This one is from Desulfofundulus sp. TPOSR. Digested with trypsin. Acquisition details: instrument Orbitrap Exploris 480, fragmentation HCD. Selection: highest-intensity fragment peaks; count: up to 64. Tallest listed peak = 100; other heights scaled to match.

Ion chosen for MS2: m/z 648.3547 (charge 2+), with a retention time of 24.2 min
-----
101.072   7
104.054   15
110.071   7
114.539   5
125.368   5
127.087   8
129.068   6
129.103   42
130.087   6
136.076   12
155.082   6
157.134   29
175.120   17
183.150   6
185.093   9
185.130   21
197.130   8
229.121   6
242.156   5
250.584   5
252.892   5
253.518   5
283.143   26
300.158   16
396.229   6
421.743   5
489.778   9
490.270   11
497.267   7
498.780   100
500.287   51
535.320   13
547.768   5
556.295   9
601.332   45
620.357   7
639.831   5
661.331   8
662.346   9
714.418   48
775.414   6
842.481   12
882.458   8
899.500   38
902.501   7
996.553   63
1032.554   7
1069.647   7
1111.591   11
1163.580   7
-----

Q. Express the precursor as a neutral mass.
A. Mass (neutral) 1294.695 Da, computed as (m/z − 1.00728) × 2.

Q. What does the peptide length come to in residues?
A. Residues: 12.

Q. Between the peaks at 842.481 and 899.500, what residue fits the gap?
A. Taking the difference yields 57.019, in agreement with glycine (G), residue mass 57.021.

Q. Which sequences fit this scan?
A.
1. ALDPGQLTPVER [firm, 99%]

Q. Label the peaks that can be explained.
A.
498.780 y(9)++
996.553 y(9)
500.287 y(4)
714.418 y(6)
601.332 y(5)
899.500 y(8)
157.134 a(2)
283.143 int(PGQ)
185.130 b(2)
175.120 y(1)
300.158 b(3)
842.481 y(7)
490.270 y(9)-NH3++
1111.591 y(10)
556.295 y(10)++
489.778 y(9)-H2O++
197.130 int(PV)
127.087 int(PG-CO)
101.072 immonium Q
155.082 int(PG)
396.229 int(PGQL)
229.121 int(LD)
421.743 y(7)++

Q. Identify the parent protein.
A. Site-specific DNA-methyltransferase (adenine-specific) (SAMN02745219_03023, A0A1M6L0U3, Desulfofundulus thermosubterraneus), residues 104 to 115.

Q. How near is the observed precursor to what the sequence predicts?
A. The error is +5.2 ppm relative to the theoretical m/z of 648.3513.

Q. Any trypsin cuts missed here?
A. Missed sites: 0.